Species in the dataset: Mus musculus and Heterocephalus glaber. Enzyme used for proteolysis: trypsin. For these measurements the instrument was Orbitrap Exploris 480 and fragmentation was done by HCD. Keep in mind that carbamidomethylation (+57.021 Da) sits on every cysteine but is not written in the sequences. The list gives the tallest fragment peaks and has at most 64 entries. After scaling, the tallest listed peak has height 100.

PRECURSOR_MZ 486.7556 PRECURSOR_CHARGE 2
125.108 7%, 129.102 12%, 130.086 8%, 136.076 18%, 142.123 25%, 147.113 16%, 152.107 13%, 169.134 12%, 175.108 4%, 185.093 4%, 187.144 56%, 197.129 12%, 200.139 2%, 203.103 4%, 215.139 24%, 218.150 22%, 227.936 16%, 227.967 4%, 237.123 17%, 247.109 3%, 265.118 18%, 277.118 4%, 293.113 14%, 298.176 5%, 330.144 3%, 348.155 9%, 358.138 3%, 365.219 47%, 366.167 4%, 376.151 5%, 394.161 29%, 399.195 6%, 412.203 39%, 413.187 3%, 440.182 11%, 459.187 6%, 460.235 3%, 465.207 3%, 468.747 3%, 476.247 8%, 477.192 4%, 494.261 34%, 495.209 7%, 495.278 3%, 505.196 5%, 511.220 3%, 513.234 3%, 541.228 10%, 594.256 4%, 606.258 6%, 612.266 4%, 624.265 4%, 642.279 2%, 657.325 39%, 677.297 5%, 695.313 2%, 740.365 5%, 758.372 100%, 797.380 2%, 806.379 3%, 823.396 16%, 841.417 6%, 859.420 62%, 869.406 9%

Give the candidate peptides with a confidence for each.
- LTTYEFAK | very strong, 99%

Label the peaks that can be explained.
ion	m/z
y6+	758.372
y7+	859.420
a2+	187.144
y3+	365.219
y5+	657.325
y4+	494.261
int TYE	394.161
b2+	215.139
y2+	218.150
Imm-Y	136.076
int TY	265.118
int TY-CO	237.123
y1+	147.113
int YE	293.113
y1-H2O+	129.102
b2-H2O+	197.129
int YEF	440.182
int TYEF	541.228
int EFA	348.155
y1-NH3+	130.086
y4-H2O+	476.247
int TTYE	495.209
y7-H2O+	841.417
b3-H2O+	298.176
int TYE-H2O	376.151
y6-H2O+	740.365
int TT-H2O	185.093
int TTY	366.167
int EF	277.118
int TT-CO	175.108
int TT	203.103
int YEFA	511.220
int TY-H2O	247.109
int EFA-H2O	330.144
y2-H2O+	200.139

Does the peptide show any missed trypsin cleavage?
No missed cleavages.

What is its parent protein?
17beta-estradiol 17-dehydrogenase (GW7_20325, G5BSV1, Heterocephalus glaber), residues 51 to 58 (not unique: other genes encoding it, 1).